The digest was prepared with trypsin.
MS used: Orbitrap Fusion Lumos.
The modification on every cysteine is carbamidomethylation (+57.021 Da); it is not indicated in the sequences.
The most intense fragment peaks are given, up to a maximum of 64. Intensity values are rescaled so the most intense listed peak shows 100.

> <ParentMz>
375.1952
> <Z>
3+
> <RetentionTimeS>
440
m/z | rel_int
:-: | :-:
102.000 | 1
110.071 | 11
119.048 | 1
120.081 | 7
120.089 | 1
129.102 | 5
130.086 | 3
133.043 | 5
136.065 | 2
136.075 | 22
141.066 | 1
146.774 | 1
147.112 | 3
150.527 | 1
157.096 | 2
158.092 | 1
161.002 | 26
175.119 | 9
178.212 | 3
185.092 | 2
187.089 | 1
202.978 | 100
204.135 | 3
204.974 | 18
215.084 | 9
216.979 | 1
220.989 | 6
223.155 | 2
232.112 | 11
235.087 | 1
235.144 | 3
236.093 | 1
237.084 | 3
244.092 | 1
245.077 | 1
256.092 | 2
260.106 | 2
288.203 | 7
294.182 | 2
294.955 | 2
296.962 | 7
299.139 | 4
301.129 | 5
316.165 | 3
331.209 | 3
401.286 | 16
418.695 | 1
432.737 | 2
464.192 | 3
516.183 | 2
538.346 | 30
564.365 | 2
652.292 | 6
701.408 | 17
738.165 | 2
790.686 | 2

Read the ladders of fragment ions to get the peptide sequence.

Neutral precursor mass: 1122.564 Da, from m/z 375.1952 at charge 3+.

The y ladder begins at 19.018 (water plus a proton) and is read from the C-terminus:
y1 175.119: +156.101 = R
y2 288.203: +113.084 = L/I
y3 401.286: +113.083 = L/I
y4 538.346: +137.060 = H
y5 701.408: +163.062 = Y
Going from the last y ion to the whole peptide (MH+): 422.16 = an unread stretch

The steps fix [422.16]YHLLR, where a mass stands for residues that they leave open. Each L may be isoleucine.

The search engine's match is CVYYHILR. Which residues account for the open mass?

C[+57.0215]VY accounts for the 422.16 gap (calc. 422.162).
Total: 1122.564 Da calculated, 1122.564 Da from the precursor.

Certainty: 0.99
Ions assigned: [(110.071, "imm(H)"), (133.043, "a1"), (136.075, "imm(Y)"), (158.092, "y1-NH3"), (175.119, "y1"), (232.112, "a2"), (260.106, "b2"), (288.203, "y2"), (401.286, "y3"), (418.695, "b6++"), (432.737, "y6++"), (464.192, "int YYH"), (538.346, "y4"), (701.408, "y5")]